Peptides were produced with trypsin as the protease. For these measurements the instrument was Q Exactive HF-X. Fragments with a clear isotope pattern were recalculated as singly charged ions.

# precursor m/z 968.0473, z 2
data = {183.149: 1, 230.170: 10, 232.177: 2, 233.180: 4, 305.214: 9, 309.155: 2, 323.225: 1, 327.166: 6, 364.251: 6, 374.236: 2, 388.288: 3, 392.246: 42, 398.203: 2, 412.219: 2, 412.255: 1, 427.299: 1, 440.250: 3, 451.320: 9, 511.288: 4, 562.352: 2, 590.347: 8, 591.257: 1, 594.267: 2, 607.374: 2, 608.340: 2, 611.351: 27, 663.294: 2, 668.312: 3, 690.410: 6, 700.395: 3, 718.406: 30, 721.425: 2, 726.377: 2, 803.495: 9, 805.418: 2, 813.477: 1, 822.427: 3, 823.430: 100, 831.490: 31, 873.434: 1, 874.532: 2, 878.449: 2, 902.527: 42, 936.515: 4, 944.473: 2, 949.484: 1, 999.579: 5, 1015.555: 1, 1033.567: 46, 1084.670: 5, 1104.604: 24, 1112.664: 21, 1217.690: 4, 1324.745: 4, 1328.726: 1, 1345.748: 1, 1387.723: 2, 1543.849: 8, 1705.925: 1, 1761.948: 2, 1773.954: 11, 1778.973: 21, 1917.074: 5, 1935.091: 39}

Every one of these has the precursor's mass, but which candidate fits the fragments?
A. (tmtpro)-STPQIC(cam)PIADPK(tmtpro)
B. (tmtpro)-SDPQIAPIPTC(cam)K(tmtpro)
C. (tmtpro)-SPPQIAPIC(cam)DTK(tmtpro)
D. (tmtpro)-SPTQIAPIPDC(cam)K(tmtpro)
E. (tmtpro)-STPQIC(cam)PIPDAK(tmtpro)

(D)

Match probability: 99%
Marked peaks: 823.430 y4; 1033.567 y6; 902.527 b6; 392.246 b1; 1935.091 precursor; 831.490 b5; 718.406 b4; 611.351 y2; 1104.604 y7; 1112.664 b8; 451.320 y1; 305.214 tag ion; 803.495 a5; 590.347 b3; 1543.849 y11; 364.251 a1; 690.410 a4; 327.166 internal PTQ; 1084.670 a8; 999.579 b7; 1217.690 y8; 511.288 internal PTQIA; 1324.745 b10; 936.515 y5; 440.250 internal PTQI; 700.395 b4-H2O; 309.155 internal PTQ-H2O; 726.377 y3; 874.532 a6; 608.340 internal PTQIAP; 805.418 y4-H2O; 562.352 a3; 813.477 b5-H2O; 1345.748 y9; 1328.726 y9-NH3; 1015.555 y6-H2O